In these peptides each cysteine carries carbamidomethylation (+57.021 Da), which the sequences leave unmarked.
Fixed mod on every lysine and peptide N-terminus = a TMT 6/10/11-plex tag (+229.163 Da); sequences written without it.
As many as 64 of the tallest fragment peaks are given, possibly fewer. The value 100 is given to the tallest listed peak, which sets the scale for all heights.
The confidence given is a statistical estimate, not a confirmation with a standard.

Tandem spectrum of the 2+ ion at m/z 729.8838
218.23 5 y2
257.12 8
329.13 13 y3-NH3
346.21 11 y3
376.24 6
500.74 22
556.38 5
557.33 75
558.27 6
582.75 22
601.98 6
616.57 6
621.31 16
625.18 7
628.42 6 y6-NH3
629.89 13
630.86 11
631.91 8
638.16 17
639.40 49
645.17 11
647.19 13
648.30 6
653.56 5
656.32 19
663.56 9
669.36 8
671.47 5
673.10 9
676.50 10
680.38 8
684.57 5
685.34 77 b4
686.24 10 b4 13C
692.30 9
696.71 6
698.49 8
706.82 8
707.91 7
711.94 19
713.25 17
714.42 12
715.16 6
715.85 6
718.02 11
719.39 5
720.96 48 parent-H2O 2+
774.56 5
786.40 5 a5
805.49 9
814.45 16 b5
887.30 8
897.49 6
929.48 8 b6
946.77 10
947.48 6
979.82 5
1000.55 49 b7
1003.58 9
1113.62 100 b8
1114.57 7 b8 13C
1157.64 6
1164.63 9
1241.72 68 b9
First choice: LNDLEDALQQA (99%)
Modifications: only the fixed ones; Monoisotopic mass: 1457.7565 Da; Precursor mass error: -2.4 ppm; Matched intensity: 43%; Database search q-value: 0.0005; Species: Homo sapiens; Termini: one end was not made by the enzyme; Order taken from the database: L1-L4, Q10-A11

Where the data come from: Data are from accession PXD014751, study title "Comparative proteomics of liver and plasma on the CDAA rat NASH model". Sample species: Rattus norvegicus. Sample details: strain: Han Wistar (RjHan:WI); time: 12 weeks on diet; diet: CDAA and CSAA animals mixed in one TMT plex. Proteins were digested with trypsin. Instrument used: Orbitrap Fusion Lumos. Fragmentation used: CID. Low-resolution MS/MS; allow 0.5 m/z on fragment masses.